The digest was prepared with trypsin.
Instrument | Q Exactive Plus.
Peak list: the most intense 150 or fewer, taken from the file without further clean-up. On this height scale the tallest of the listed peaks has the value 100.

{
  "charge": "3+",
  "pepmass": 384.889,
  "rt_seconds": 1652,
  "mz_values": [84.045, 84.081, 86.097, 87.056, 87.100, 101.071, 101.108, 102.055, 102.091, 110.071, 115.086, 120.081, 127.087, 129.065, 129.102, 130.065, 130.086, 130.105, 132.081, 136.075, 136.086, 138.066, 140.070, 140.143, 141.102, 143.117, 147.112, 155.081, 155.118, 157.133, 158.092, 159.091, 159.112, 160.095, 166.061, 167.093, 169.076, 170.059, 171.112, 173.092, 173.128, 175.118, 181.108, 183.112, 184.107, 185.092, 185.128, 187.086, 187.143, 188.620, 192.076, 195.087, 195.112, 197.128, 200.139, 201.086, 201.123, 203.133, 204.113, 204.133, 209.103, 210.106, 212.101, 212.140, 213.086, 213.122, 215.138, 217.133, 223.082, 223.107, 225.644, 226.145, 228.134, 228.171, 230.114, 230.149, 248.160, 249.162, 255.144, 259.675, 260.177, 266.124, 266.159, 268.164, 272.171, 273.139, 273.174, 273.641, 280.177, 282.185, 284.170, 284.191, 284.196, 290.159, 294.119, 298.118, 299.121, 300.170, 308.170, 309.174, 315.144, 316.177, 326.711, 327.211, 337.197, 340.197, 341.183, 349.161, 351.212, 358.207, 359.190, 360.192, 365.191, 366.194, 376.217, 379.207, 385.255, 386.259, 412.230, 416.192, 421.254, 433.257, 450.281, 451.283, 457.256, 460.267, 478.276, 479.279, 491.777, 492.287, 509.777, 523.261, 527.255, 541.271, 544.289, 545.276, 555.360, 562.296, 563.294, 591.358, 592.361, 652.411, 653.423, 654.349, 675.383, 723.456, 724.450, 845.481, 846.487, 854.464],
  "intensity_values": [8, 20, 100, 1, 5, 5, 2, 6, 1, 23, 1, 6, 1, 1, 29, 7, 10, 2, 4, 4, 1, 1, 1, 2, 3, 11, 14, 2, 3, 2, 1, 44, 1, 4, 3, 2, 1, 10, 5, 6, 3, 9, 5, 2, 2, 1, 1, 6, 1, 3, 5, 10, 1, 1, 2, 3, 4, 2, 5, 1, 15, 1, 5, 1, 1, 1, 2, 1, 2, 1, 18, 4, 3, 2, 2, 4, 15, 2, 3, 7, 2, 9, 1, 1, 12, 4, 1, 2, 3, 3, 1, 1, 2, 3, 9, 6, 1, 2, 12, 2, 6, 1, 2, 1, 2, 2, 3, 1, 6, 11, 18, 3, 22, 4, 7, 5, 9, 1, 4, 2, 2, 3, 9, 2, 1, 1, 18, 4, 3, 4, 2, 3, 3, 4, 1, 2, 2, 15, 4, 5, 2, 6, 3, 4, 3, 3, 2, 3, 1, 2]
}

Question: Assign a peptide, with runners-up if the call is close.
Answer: VAHGILWQTK
Match probability: 99%

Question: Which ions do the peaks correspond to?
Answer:
84.05 → imm(Q-NH3)
84.08 → imm(K-NH3)
86.10 → imm(L/I)
87.10 → imm(L/I) 13C
101.07 → imm(Q)
101.11 → imm(K)
110.07 → imm(H)
129.10 → y1-H2O
130.09 → y1-NH3
130.11 → y1-H2O 13C
143.12 → a2
147.11 → y1
159.09 → imm(W)
160.10 → imm(W) 13C
167.09 → HG-CO internal
171.11 → b2
181.11 → AH-CO internal
195.09 → HG internal
209.10 → AH internal
210.11 → AH internal 13C
212.10 → QT-H2O internal
230.11 → QT internal
230.15 → y2-H2O
248.16 → y2
249.16 → y2 13C
266.12 → AHG internal
273.14 → y4-NH3++
273.64 → y4-NH3++ 13C
280.18 → a3
284.20 → GIL internal
290.16 → b3-H2O
300.17 → LW internal
308.17 → b3
309.17 → b3 13C
315.14 → WQ internal
337.20 → a4
358.21 → y3-H2O
359.19 → y3-NH3
360.19 → y3-NH3 13C
365.19 → b4
366.19 → b4 13C
376.22 → y3
379.21 → AHGI internal
416.19 → WQT internal
421.25 → HGIL internal
450.28 → a5
451.28 → a5 13C
460.27 → b5-H2O
478.28 → b5
479.28 → b5 13C
491.78 → y8++
544.29 → y4-H2O
562.30 → y4
563.29 → y4 13C
591.36 → b6
592.36 → b6 13C
675.38 → y5
845.48 → y7
846.49 → y7 13C

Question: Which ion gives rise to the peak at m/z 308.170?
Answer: m/z 308.170 is labelled b3, which refers to the first 3 residues (VAH), charge 1+.